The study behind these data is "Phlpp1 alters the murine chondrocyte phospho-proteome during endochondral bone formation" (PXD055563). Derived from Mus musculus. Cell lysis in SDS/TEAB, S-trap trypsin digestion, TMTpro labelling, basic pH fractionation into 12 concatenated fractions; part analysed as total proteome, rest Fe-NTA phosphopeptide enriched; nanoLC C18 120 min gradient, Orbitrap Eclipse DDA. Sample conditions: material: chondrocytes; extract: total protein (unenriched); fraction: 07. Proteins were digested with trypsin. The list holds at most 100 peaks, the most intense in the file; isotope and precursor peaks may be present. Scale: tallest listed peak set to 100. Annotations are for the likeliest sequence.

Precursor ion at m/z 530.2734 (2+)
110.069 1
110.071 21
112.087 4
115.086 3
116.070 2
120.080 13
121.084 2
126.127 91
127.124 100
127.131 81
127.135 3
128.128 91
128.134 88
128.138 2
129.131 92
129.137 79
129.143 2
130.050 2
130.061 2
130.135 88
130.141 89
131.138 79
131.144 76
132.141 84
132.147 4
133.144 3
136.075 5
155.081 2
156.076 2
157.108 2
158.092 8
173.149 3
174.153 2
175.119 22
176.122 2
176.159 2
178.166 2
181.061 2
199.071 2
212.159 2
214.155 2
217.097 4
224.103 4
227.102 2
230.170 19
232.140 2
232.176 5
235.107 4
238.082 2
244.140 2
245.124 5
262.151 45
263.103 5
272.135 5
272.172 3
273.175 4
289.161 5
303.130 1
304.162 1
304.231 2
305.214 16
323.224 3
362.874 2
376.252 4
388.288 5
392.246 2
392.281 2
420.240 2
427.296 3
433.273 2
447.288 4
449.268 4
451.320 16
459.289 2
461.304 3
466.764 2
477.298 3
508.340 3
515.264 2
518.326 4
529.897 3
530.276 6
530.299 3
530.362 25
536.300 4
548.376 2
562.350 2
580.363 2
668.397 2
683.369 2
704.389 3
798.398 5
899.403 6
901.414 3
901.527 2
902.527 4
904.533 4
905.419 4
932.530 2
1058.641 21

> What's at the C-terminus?
R, that is, arginine.

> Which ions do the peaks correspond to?
175.119 -> y1, 262.151 -> y2, 392.246 -> b1, 449.268 -> b2, 536.300 -> b3, 683.369 -> b4, 798.398 -> b5, 157.108 -> y1-H2O, 158.092 -> y1-NH3, 244.140 -> y2-H2O, 245.124 -> y2-NH3, 530.276 -> precursor++, 112.087 -> imm. R-NH3, 120.080 -> imm. F, 305.214 -> cleaved tag, 126.127 -> reporter ion, 127.124 -> reporter ion, 127.131 -> reporter ion, 127.135 -> reporter ion, 128.128 -> reporter ion, 128.134 -> reporter ion, 128.138 -> reporter ion, 129.131 -> reporter ion, 129.137 -> reporter ion, 129.143 -> reporter ion, 130.135 -> reporter ion, 130.141 -> reporter ion, 131.138 -> reporter ion, 131.144 -> reporter ion, 132.141 -> reporter ion, 132.147 -> reporter ion, 133.144 -> reporter ion, 121.084 -> imm. F M+1, 176.122 -> y1 M+1

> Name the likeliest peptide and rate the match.
[+304.2071]-SGSFDSR
ID confidence: 95%

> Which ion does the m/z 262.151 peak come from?
That's y2 at m/z 262.151, in other words the last 2 residues (SR), charge 1+.

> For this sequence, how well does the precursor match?
Taking 530.2731 as the calculated m/z, the error equals +0.5 ppm.

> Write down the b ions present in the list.
b1, b2, b3, b4 and b5.

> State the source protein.
Zinc finger CCCH domain-containing protein 13 (Zc3h13, E9Q784), residues 1355 to 1361.